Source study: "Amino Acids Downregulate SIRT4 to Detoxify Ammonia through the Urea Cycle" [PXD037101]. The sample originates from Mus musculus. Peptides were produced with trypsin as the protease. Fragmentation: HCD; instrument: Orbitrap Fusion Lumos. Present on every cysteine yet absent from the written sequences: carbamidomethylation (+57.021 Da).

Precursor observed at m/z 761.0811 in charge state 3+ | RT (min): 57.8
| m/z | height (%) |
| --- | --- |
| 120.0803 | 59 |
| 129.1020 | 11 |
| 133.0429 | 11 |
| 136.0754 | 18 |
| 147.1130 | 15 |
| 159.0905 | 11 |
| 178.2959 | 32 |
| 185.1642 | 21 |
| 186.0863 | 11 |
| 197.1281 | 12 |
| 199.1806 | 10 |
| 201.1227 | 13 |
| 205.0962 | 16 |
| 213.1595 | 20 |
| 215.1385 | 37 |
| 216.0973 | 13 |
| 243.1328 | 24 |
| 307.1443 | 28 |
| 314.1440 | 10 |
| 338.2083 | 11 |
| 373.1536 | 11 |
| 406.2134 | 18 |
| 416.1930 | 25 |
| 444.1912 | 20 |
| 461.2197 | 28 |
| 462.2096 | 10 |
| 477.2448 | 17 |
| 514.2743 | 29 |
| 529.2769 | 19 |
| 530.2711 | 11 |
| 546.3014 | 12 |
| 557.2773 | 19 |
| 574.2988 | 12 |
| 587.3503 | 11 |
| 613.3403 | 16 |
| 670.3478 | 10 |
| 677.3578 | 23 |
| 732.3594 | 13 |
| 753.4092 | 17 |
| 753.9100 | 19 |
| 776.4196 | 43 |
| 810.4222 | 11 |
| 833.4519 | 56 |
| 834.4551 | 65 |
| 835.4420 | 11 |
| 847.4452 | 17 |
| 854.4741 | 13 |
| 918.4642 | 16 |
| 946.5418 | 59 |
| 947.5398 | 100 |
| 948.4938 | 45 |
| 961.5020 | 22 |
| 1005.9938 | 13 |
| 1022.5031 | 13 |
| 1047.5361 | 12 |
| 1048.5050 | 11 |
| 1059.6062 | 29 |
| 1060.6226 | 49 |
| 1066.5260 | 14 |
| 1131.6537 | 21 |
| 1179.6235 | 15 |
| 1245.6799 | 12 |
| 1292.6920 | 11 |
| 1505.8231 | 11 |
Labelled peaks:
imm F 120.0803
imm Y 136.0754
a2 185.1642
b2 213.1595
y5 514.2743
y6 613.3403
y7 776.4196
y8 847.4452
y9 948.4938
b9 1022.5031
b14 1505.8231
Candidate: VIVAEFESFVLVTAYVPNAGR [strong]
PTMs: none | Precursor error: +2.7 ppm | Bond coverage: 7 of 20 | Neutral mass: 2280.221 Da | Residues the ladder does not order: V1-I2, V3-F9, V10-V12, P17-R21